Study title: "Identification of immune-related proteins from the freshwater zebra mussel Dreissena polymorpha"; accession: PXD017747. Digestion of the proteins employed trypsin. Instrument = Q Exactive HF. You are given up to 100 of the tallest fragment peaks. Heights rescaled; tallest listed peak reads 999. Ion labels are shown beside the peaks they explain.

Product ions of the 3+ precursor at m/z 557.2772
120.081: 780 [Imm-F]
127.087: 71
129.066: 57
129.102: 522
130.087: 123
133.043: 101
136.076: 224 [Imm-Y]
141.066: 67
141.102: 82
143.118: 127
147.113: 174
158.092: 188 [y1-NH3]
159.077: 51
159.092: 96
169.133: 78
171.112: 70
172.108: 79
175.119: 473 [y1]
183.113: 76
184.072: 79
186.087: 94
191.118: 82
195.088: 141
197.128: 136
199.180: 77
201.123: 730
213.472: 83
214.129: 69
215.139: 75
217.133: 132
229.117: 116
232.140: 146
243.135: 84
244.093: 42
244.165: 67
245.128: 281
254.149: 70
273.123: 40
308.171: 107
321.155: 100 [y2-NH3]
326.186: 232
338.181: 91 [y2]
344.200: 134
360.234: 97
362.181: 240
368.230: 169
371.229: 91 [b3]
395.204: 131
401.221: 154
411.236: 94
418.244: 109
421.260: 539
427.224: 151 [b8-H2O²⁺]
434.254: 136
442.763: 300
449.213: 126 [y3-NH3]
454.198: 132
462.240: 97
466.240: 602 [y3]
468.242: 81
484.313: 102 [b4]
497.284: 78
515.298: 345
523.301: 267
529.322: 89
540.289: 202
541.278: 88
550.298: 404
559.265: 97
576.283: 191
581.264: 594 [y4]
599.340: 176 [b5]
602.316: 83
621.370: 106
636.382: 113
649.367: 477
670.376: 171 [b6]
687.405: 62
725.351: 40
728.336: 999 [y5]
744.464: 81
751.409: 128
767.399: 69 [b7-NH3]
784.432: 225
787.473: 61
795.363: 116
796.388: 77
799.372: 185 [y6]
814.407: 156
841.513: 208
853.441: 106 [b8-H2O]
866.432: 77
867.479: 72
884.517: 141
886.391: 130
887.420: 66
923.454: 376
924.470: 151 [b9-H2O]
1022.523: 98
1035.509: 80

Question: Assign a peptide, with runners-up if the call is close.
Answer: KLEIDANSAFDQYR (99%)
Likely interfering peptide: HGIIEVVGDDIYGRK [z=3] - y1 147.11, b2 195.09, b3 308.17, y3 360.23, y4 523.30, b5 550.30, y5 636.38, b6 649.37, y6 751.41, y7 866.43, y8 923.45, y9 1022.52, b10 1035.51